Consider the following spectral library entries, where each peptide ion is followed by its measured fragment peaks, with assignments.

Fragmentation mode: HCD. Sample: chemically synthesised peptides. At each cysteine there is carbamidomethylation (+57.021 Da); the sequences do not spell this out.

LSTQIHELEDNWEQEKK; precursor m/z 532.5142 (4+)
125.1074 : 1
129.1023 : 2 [y1-H2O]
130.0652 : 1
147.1129 : 2 [y1]
155.1179 : 3
159.0917 : 6 [immonium W]
173.1285 : 12 [a2]
189.0870 : 2 [int ST]
201.1233 : 11 [b2]
230.1133 : 3 [int TQ]
275.2076 : 5 [y2]
317.1455 : 2 [int STQ]
424.2189 : 2 [y6^2]
430.2294 : 1 [b4]
477.9818 : 1
478.2339 : 3
481.2402 : 6 [y7^2]
514.3000 : 1 [y4-H2O]
519.2531 : 1
519.5031 : 2
523.5092 : 8
523.7598 : 12
528.0110 : 2 [parent-H2O^4]
528.2617 : 5 [parent-NH3^4]
528.5126 : 4 [parent-NH3^4 iso1]
528.9141 : 1 [y12^3]
538.7539 : 3 [y8^2]
566.6088 : 3 [y13^3]
599.8328 : 5
603.2880 : 3
603.6231 : 6
609.2956 : 5 [y14^3]
625.6304 : 1
628.3112 : 1
631.3000 : 1
636.9745 : 3
637.3067 : 6
640.8105 : 1 [b11^2]
641.3113 : 1 [b11^2 iso1]
642.9778 : 58 [y15^3]
646.3054 : 3
654.3079 : 3
659.8174 : 3 [y10^2]
659.9816 : 20
660.3152 : 29
661.3561 : 6 [y5]
665.9849 : 10
666.3177 : 15
669.3116 : 1
671.9884 : 100 [y16^3]
675.3164 : 8
724.3383 : 3 [y11^2]
779.4024 : 1
792.8681 : 9 [y12^2]
847.4324 : 2 [y6]
849.4099 : 7 [y13^2]
904.9301 : 2 [y14-NH3^2]
913.4398 : 3 [y14^2]
1053.4855 : 1
1167.5311 : 1
Confidence: 99%

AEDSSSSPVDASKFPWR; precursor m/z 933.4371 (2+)
102.0546 : 11 [immonium E]
110.0710 : 11
120.0806 : 22 [immonium F]
129.1023 : 90
130.0861 : 17
136.0756 : 20
147.1126 : 19
155.0815 : 13
159.0758 : 14 [int AS]
169.1334 : 18 [int PV-CO]
173.0921 : 37 [a2]
175.1192 : 55 [y1]
185.0908 : 11 [int SP]
197.1284 : 13 [int PV]
199.0711 : 13
201.0868 : 47 [b2]
201.1215 : 10
203.0665 : 16 [int DS]
211.1433 : 20
215.1002 : 12 [int VD]
216.1351 : 12 [int SK]
226.0819 : 11
228.0962 : 11
240.1348 : 12
244.0924 : 18
244.1657 : 11
245.0765 : 17 [int ED]
254.0785 : 17
272.0884 : 21
284.1372 : 11 [int PW]
312.1565 : 24 [int PVD]
314.0956 : 10
316.1144 : 26 [b3]
321.1527 : 13
344.1736 : 12 [y2-NH3]
355.1960 : 11
425.4987 : 11
441.2235 : 34 [y3-NH3]
458.2507 : 54 [y3]
470.2302 : 14
588.2925 : 12 [y4-NH3]
601.8139 : 11 [y10^2]
605.3217 : 28 [y4]
605.5315 : 11
714.9785 : 10
727.3730 : 14
733.4115 : 20 [y5]
745.3798 : 13
787.0573 : 12
820.4476 : 24 [y6]
844.0150 : 10
876.4364 : 12
891.4816 : 100 [y7]
915.4492 : 13
930.4175 : 11
995.5925 : 12
1006.5021 : 58 [y8]
1018.9604 : 11
1105.5723 : 17 [y9]
1184.6311 : 16 [y10-H2O]
1202.6310 : 93 [y10]
1289.6543 : 30 [y11]
1308.7930 : 11
1376.6820 : 20 [y12]
Confidence: 99%

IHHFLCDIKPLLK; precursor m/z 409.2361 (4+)
110.0712 : 33 [immonium H]
120.0807 : 30 [immonium F]
129.1021 : 100 [y1-H2O]
130.0862 : 21 [y1-NH3]
133.0429 : 13 [immonium C(cam)]
147.1127 : 23 [y1]
156.0769 : 4
166.0609 : 5
175.1187 : 3
183.1489 : 27
185.0555 : 4
197.1646 : 4
199.1802 : 4
201.1232 : 4
207.1121 : 7
211.1437 : 39
230.0588 : 4
233.1640 : 6
234.1230 : 3
235.6703 : 6 [y4^2]
242.1857 : 7 [y2-H2O]
247.1297 : 5
251.1496 : 16 [b2]
254.1455 : 7
257.1392 : 9
258.0978 : 10
260.1964 : 27 [y2]
275.1245 : 23
276.0643 : 16
285.1347 : 14
303.1191 : 5
310.6862 : 9
313.1288 : 4
321.2281 : 3
324.2275 : 13 [int PLL]
339.2384 : 5 [int IKP]
360.1642 : 3
370.1968 : 10 [b3-H2O]
373.2799 : 9 [y3]
380.2073 : 7
388.2084 : 29 [b3]
389.1477 : 8 [int LCD]
398.2181 : 5 [int HFL]
404.1823 : 15
405.6682 : 3
422.1931 : 10 [int HHF]
426.2122 : 6
450.1878 : 12
452.3235 : 7 [y4-H2O]
462.2098 : 3 [b7^2]
470.3329 : 37 [y4]
503.2950 : 3
507.2811 : 5 [a4]
522.3192 : 7
535.2766 : 16 [b4]
536.2897 : 4
563.2722 : 3
565.8344 : 23
598.4399 : 6
648.3615 : 5 [b5]
673.2746 : 10
786.3558 : 3
810.3334 : 8
923.4167 : 6 [b7]
Confidence: 99%

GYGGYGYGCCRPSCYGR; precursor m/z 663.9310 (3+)
110.0710 : 3
112.0867 : 3 [immonium R-NH3]
115.0865 : 2
119.0491 : 2
120.0807 : 3
129.1024 : 18
130.0860 : 4
133.0428 : 5 [immonium C(cam)]
136.0757 : 100 [immonium Y]
147.1130 : 5
148.0754 : 2
155.0815 : 2
158.0922 : 4 [y1-NH3]
166.0532 : 3
175.1191 : 15 [y1]
185.0920 : 3 [int PS]
193.0971 : 75 [a2]
199.1078 : 3
200.1390 : 3
205.0969 : 3
221.0921 : 17 [b2]
232.1397 : 4 [y2]
233.0923 : 5
253.0863 : 5
260.1022 : 2 [b3-H2O]
278.1128 : 9 [b3]
290.1134 : 3
300.1117 : 4
307.1407 : 3 [a4]
311.1386 : 9
335.1353 : 7 [b4]
339.1331 : 3
350.1380 : 16
381.1243 : 2 [int YGC]
395.2048 : 3 [y3]
396.1544 : 5
437.1714 : 7
448.2101 : 2 [y7^2]
453.1784 : 3
470.2011 : 5
528.2260 : 4 [y8^2]
555.2356 : 3 [y4]
608.2430 : 3 [y9^2]
628.2454 : 3 [y10-NH3^2]
636.7540 : 17 [y10^2]
701.2937 : 2
717.3437 : 2
718.2852 : 10 [b7]
722.2845 : 4 [y6-NH3]
729.2824 : 3
738.2778 : 3 [y12-NH3^2]
739.3189 : 29 [y6]
746.7976 : 37 [y12^2]
828.3303 : 9 [y13^2]
839.8516 : 3
856.8401 : 11 [y14^2]
876.3307 : 2
878.3966 : 5 [y7-NH3]
885.3485 : 33 [y15^2]
1038.4242 : 7 [y8-NH3]
1198.4559 : 3 [y9-NH3]
1212.4685 : 3
1255.4692 : 9 [y10-NH3]
1256.4883 : 4
Confidence: 99%

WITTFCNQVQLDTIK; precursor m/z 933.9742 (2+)
147.1129 : 10 [y1]
159.0917 : 9 [immonium W]
200.1432 : 3
203.1026 : 3 [int TT]
255.1492 : 10
260.1967 : 8 [y2]
272.1756 : 100 [a2]
283.1439 : 5
300.1705 : 53 [b2]
332.1610 : 4
357.1927 : 3
361.2442 : 18 [y3]
383.2070 : 4 [b3-H2O]
384.1913 : 5
401.2182 : 27 [b3]
466.2469 : 4
476.2713 : 29 [y4]
484.2556 : 18 [b4-H2O]
502.2645 : 5 [b4]
536.2480 : 4
589.3557 : 27 [y5]
609.8111 : 6 [y10^2]
613.3115 : 8
621.3383 : 9 [a5]
631.3252 : 10 [b5-H2O]
649.3353 : 7 [b5]
683.3455 : 21 [y11^2]
700.3894 : 3 [y6-NH3]
717.4142 : 42 [y6]
733.8687 : 9 [y12^2]
766.3798 : 7
775.3868 : 7 [y13-H2O^2]
775.8847 : 8 [y13-NH3^2]
781.3717 : 3 [a6]
784.3931 : 61 [y13^2]
791.3539 : 4 [b6-H2O]
809.3687 : 4 [b6]
816.4824 : 27 [y7]
840.9331 : 9 [y14^2]
851.3723 : 3
902.9574 : 4
903.4575 : 6
907.4563 : 4
915.9651 : 15
924.9709 : 29 [parent-H2O^2]
925.4667 : 50 [parent-NH3^2]
944.5433 : 14 [y8]
1034.4352 : 4 [b8-NH3]
1051.4657 : 5 [b8]
1058.5839 : 34 [y9]
1092.5162 : 3
1133.5074 : 4 [b9-NH3]
1150.5370 : 7 [b9]
1201.5830 : 5 [y10-NH3]
1207.5468 : 3
1218.6146 : 80 [y10]
1278.5957 : 6 [b10]
1365.6824 : 49 [y11]
1391.6744 : 4 [b11]
1466.7307 : 45 [y12]
1506.7037 : 5 [b12]
1550.7590 : 3 [y13-NH3]
1567.7789 : 83 [y13]
1680.8623 : 3 [y14]
Confidence: 99%

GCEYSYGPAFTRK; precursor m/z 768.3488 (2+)
122.9441 : 4
129.1013 : 11 [y1-H2O]
130.2057 : 4
155.2698 : 4
212.9245 : 6
218.0578 : 27 [b2]
227.6905 : 4
233.5546 : 8
251.3102 : 8
256.0899 : 21
301.2152 : 8
347.1016 : 47 [b3]
364.1316 : 7
510.1661 : 9 [b4]
562.1581 : 12
564.9357 : 9
579.1860 : 9 [b5-H2O]
595.3002 : 29 [y10^2]
648.3390 : 10
659.8202 : 15 [y11^2]
668.3222 : 8
702.4391 : 8
704.3084 : 20
714.3694 : 100
719.4222 : 32 [y6]
720.4138 : 13
724.3483 : 10
736.8668 : 8
739.8281 : 8 [y12^2]
750.3301 : 24
758.8422 : 25
759.3483 : 28 [parent-H2O^2]
759.8545 : 36 [parent-H2O^2 iso1]
763.0472 : 8
776.4410 : 87 [y7]
777.4326 : 16
801.8226 : 9
817.5847 : 8
939.4932 : 43 [y8]
939.8823 : 8
985.3469 : 9
1018.4617 : 8
1022.3415 : 9
1026.5400 : 64 [y9]
1027.5261 : 27
1030.7333 : 8
1141.8569 : 9
1154.4690 : 9
1189.6036 : 39 [y10]
1195.3429 : 8
1257.3542 : 8
1264.1222 : 8
1319.6377 : 10
1389.5867 : 8 [b12]
Confidence: 99%